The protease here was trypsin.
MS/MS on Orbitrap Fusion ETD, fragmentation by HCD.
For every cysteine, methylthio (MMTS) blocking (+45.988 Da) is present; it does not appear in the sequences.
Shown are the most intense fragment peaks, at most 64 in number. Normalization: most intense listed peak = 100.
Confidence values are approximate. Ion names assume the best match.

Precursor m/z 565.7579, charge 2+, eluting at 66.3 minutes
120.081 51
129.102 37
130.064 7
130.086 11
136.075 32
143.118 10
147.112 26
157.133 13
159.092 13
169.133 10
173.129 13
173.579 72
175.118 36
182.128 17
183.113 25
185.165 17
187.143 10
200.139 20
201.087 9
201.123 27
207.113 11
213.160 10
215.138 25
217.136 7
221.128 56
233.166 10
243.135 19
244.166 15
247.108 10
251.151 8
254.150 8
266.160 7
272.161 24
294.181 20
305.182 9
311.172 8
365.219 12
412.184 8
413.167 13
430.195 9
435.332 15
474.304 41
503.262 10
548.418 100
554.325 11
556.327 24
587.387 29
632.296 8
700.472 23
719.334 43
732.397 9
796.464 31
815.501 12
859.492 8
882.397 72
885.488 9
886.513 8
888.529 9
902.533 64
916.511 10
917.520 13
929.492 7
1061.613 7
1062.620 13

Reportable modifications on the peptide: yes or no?
No.

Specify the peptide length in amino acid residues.
Peptide length = 9 residues.

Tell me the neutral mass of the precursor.
Result 1129.501 Da; calc: (m/z − 1.00728) × 2.

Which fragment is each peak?
120.081 [immonium F], 136.075 [immonium Y], 175.118 [y1], 221.128 [a2], 412.184 [b3], 430.195 [internal SENV], 503.262 [y4], 632.296 [y5], 719.334 [y6], 882.397 [y7]

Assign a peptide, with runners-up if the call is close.
1) TFYSENVDR, 99%

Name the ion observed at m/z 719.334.
m/z 719.334 = y6; the last 6 residues (SENVDR), charge 1+.

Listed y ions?
y1, y4, y5, y6 and y7.

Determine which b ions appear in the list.
b3.